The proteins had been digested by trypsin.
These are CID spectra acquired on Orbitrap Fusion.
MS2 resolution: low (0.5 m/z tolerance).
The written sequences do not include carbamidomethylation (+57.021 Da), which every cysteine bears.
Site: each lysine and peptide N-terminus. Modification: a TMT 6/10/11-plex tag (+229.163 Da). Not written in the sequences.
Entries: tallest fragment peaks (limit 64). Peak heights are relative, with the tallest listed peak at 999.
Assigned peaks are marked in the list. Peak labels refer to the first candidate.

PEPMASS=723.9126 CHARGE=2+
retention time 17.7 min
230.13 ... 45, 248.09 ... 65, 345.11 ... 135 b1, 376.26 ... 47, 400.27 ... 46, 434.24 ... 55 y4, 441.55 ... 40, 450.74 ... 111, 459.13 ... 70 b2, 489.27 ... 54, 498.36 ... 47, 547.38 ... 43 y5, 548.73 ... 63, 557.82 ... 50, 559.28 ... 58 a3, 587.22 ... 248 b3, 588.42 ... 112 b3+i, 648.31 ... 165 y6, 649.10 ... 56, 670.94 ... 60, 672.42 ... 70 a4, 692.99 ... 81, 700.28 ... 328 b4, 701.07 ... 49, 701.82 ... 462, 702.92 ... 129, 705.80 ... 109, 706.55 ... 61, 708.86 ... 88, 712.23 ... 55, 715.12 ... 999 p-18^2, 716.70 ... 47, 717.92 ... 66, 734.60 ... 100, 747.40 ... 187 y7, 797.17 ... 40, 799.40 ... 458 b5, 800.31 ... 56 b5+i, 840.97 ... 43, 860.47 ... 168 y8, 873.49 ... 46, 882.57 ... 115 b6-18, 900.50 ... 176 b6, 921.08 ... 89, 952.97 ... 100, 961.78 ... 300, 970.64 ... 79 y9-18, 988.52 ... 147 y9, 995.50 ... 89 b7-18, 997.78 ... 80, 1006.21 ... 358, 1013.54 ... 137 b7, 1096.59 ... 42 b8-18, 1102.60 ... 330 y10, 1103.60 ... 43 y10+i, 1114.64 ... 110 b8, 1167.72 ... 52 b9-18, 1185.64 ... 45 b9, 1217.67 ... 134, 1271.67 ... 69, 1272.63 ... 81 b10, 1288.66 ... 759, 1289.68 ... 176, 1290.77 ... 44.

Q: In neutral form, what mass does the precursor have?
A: The neutral mass is 1445.811 Da, from (m/z − 1.00728) × 2.

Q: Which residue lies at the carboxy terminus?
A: Arginine, i.e. R.

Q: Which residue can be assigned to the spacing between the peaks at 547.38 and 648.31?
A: They sit 100.93 apart, and that matches threonine (T) (residue mass 101.05).

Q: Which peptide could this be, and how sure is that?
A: DNQIVTLTASR
Assignment confidence: firm, 99%

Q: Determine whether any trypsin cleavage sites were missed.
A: No, none.